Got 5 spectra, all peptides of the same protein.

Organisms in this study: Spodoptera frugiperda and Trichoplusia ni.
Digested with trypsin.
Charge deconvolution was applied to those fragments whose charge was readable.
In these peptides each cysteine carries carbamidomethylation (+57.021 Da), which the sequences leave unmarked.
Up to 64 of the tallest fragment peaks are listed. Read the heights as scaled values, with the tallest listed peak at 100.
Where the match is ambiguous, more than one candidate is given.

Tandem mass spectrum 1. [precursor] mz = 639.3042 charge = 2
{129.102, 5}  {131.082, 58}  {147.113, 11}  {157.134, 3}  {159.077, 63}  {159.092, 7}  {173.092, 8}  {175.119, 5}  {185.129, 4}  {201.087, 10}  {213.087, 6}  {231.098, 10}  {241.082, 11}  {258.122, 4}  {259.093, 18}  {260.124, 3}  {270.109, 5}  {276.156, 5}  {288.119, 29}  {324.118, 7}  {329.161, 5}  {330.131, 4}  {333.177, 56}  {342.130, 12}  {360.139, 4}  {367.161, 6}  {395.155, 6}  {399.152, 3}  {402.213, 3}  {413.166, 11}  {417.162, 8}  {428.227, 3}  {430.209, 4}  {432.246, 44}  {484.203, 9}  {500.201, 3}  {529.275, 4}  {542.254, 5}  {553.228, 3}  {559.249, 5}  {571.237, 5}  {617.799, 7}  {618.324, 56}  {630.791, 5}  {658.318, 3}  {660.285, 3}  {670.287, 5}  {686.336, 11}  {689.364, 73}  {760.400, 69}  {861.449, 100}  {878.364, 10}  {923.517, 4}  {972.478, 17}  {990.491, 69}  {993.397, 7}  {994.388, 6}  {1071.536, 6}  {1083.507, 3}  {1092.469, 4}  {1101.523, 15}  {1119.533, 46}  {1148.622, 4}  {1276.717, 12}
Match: SAEETAAWVGEK, probability 99%
Explained peaks:
y1	147.113
y2	276.156
y3	333.177
y4	432.246
y5	618.324
y6	689.364
y7	760.400
y8	861.449
y9	990.491
y10	1119.533
b2	159.077
b3	288.119
b4	417.162
b7	660.285
y1-H2O	129.102
y9-H2O	972.478
y10-H2O	1101.523
b3-H2O	270.109
b4-H2O	399.152
b5-H2O	500.201
b6-H2O	571.237
a2	131.082
a3	260.124
precursor-NH3++	630.791
TA internal	173.092
AE internal	201.087
ET-H2O internal	213.087
ET internal	231.098
EE-H2O internal	241.082
AW internal	258.122
EE internal	259.093
AAW internal	329.161
AEE internal	330.131
EET-H2O internal	342.130
EET internal	360.139
AAWV internal	428.227
TAAW internal	430.209
imm(W)	159.092

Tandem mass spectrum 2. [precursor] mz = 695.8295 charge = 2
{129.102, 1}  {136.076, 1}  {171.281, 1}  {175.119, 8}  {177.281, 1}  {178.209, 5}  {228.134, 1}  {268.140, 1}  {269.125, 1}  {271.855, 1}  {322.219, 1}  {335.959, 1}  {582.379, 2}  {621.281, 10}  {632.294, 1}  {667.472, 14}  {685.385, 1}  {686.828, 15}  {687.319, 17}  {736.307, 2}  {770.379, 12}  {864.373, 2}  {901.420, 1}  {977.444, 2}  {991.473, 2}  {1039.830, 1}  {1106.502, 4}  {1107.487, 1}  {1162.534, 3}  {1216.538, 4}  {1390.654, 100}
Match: QREIQDMWER, probability 99%
Explained peaks:
y1	175.119
y4	621.281
y5	736.307
y6	864.373
y7	977.444
y8	1106.502
b6	770.379
b7	901.420
b9	1216.538
b2-NH3	268.140
precursor-H2O++	686.828
precursor-NH3++	687.319
precursor	1390.654

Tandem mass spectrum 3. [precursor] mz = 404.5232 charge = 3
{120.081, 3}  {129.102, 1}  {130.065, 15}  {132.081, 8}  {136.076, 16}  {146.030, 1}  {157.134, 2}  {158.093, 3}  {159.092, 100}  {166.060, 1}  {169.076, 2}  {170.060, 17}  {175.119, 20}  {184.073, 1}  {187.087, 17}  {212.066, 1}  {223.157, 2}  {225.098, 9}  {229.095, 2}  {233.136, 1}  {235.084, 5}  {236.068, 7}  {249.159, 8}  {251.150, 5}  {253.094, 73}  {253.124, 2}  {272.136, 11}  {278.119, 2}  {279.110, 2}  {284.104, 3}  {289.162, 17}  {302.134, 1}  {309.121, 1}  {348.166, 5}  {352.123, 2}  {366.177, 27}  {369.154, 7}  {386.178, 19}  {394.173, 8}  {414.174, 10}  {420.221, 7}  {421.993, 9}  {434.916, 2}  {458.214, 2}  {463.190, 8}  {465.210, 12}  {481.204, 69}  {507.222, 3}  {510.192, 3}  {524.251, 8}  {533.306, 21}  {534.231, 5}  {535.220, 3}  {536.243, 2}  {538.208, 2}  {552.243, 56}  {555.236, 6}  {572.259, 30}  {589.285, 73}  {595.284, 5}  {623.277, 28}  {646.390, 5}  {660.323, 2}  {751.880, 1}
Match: DHLDAAWNNR, probability 99%
Explained peaks:
y1	175.119
y2	289.162
y4	589.285
y5	660.323
b2	253.094
b3	366.177
b4	481.204
b5	552.243
b6	623.277
y1-NH3	158.093
y2-NH3	272.136
y3-NH3	386.178
y4-NH3	572.259
b2-H2O	235.084
b3-H2O	348.166
b4-H2O	463.190
b5-H2O	534.231
a2	225.098
a5	524.251
a6	595.284
HL-CO internal	223.157
NN internal	229.095
HL internal	251.150
imm(W)	159.092

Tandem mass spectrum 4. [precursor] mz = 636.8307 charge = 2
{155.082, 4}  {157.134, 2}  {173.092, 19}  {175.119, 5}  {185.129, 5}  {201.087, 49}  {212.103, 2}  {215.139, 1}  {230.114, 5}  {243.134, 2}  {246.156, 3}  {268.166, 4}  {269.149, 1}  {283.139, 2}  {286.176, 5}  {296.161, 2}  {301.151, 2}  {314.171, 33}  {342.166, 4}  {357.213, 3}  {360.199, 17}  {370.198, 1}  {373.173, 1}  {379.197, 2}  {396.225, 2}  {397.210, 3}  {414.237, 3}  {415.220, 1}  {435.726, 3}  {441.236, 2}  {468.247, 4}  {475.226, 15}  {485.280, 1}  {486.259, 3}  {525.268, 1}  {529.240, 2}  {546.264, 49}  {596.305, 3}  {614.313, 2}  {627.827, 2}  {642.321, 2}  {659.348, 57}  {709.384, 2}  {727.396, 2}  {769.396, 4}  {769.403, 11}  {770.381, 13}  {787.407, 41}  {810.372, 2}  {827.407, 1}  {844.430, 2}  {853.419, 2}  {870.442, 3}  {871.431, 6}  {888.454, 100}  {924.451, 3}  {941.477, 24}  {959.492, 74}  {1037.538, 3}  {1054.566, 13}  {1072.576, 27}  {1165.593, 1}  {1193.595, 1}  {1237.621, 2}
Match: AELATQLADNAR, probability 99%
Explained peaks:
y1	175.119
y2	246.156
y3	360.199
y4	475.226
y5	546.264
y6	659.348
y7	787.407
y8	888.454
y9	959.492
y10	1072.576
b2	201.087
b3	314.171
b5	486.259
b6	614.313
b7	727.396
y5-NH3	529.240
y6-NH3	642.321
y7-H2O	769.396
y7-NH3	770.381
y8-H2O	870.442
y8-NH3	871.431
y8-H2O++	435.726
y9-H2O	941.477
y10-H2O	1054.566
b3-H2O	296.161
b5-H2O	468.247
b6-H2O	596.305
b7-H2O	709.384
a2	173.092
a3	286.176
precursor-H2O++	627.827
LA-CO internal	157.134
LA internal	185.129
TQ-H2O internal	212.103
EL-CO internal	215.139
TQ internal	230.114
EL internal	243.134
ATQ-H2O internal	283.139
ATQ internal	301.151
LATQ internal	414.237
ELAT internal	415.220

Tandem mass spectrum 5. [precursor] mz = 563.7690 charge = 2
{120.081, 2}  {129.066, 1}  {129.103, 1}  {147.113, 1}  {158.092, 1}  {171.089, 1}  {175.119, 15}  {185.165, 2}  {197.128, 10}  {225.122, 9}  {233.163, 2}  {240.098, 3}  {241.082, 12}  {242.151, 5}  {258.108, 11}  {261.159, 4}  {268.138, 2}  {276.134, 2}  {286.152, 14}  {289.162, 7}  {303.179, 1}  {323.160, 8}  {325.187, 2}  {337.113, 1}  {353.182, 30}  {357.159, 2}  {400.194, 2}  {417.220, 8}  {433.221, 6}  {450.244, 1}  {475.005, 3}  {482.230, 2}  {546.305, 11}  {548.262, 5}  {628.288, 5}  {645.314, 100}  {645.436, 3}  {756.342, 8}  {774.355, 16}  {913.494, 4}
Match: (pyro)-QLQEPMQNR, probability 99%
Explained peaks:
y1	175.119
y2	289.162
y3	417.220
y4	548.262
y5	645.314
y5++	323.160
y6	774.355
b2	225.122
b3	353.182
b4	482.230
y1-NH3	158.092
y3-NH3	400.194
y5-NH3	628.288
y6-H2O	756.342
a2	197.128
a3	325.187
QE-H2O internal	240.098
LQ internal	242.151
QE internal	258.108
PMQ internal	357.159

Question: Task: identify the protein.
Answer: Spectrin beta chain, non-erythrocytic 1 isoform X1 (LOC113507246, A0A7E5WZP3, Trichoplusia ni).